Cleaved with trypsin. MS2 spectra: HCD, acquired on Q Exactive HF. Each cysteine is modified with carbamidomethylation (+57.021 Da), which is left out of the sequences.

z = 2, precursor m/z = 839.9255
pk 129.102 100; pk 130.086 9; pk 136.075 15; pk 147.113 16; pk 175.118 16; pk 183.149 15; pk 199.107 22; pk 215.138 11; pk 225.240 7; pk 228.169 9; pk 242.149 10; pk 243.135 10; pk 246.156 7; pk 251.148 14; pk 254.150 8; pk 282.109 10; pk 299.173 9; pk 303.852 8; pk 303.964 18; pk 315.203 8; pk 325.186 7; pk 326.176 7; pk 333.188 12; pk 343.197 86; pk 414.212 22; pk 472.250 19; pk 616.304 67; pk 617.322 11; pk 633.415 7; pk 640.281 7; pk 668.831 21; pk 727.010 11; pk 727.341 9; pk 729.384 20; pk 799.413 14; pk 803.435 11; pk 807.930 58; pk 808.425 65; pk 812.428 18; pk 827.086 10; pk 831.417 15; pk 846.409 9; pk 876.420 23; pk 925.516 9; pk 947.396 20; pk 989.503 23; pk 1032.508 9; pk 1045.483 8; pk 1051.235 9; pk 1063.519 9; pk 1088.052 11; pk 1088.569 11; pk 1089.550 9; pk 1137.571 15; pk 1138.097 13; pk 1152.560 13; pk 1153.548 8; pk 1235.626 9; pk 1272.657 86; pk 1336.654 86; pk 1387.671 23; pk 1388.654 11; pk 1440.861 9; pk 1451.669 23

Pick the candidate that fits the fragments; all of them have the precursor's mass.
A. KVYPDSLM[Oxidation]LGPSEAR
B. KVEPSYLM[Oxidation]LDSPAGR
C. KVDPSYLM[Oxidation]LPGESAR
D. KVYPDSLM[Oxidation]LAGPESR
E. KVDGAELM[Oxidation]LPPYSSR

Selected: C, KVDPSYLM[Oxidation]LPGESAR. Matches among the b and y ions: 9 for A, 3 for B, 14 for C, 8 for D and 6 for E.

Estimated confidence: 99%
Peak identities: 175.118 y1 +R | 246.156 y2 +A | 333.188 y3 +S | 616.304 y6 +PGE | 729.384 y7 +L | 876.420 y8 +M[Oxidation] | 989.503 y9 +L | 1152.560 y10 +Y | 1336.654 y12 +PS | 668.831 y12 2+ | 1451.669 y13 +D | 228.169 b2 +KV | 343.197 b3 +D | 803.435 b7 | 812.428 y8-CH4SO | 1088.569 y10-CH4SO | 1272.657 y12-CH4SO | 325.186 b3-H2O | 326.176 b3-NH3 | 315.203 a3 | 807.930 p-CH4SO 2+ | 831.417 p-NH3 2+ | 136.075 immonium Y | 808.425 p-CH4SO 2+ isotope